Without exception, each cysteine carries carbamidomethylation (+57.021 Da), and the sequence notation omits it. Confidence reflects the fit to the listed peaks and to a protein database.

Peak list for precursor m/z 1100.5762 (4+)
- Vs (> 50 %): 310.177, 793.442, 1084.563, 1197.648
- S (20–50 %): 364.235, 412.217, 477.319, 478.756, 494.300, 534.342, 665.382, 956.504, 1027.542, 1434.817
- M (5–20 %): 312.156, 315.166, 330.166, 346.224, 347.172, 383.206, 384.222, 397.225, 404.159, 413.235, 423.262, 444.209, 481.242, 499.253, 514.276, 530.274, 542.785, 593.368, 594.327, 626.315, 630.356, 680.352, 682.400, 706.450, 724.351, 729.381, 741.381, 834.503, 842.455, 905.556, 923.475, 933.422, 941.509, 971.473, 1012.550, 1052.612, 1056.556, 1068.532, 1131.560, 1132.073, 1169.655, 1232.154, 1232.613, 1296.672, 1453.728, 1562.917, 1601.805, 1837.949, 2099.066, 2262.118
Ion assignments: y2+ +YK 310.177, y3+ +I 423.262, y4+ +A 494.300, y5+ +V 593.368, y6+ +L 706.450, y7+ +Q 834.503, y8+ +A 905.556, y9+ +F 1052.612, y12+ +PWV 1434.817, y13+ +K 1562.917, y15+ +CD 1837.949, y17+ +NF 2099.066, y18+ +Y 2262.118, y18++ 1131.560, y27++ 1601.805, b3+ +HLI 364.235, b4+ +I 477.319, b5+ +G 534.342, b6+ +M 665.382, b7+ +Q 793.442, b7++ 397.225, b8+ +Y 956.504, b8++ 478.756, b9+ +A 1027.542, b9++ 514.276, b10+ +G 1084.563, b10++ 542.785, b11+ +L 1197.648, b3-H2O+ 346.224, a11+ 1169.655, int SLE-H2O 312.156, int SIN 315.166, int SLE 330.166, int FAQ 347.172, int PWV 383.206, int CDK 404.159, int PSIN 412.217, int NSLE 444.209, int PSINS 499.253, int PWVF 530.274
Possible sequences:
  HLIIGMQYAGLPSINSLESIYNFCDKPWVFAQLVAIYK | near certain
Molecular formula: C207H312N48O54S2; Calculated monoisotopic mass: 4398.2585 Da; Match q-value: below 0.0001; Protein: Synapsin II (SYN2, A0ABI7WQI1); Species: Felis catus; Residues the ladder does not order: H1-I3, P12-I20, N22-F23, C24-D25, P27-V29, Y37-K38

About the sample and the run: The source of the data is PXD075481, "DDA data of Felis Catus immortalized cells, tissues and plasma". The biological source of the sample is Felis catus. Sample conditions: material: brain tissue; health: healthy. Enzyme: trypsin. Data were collected with HCD fragmentation on Q Exactive HF.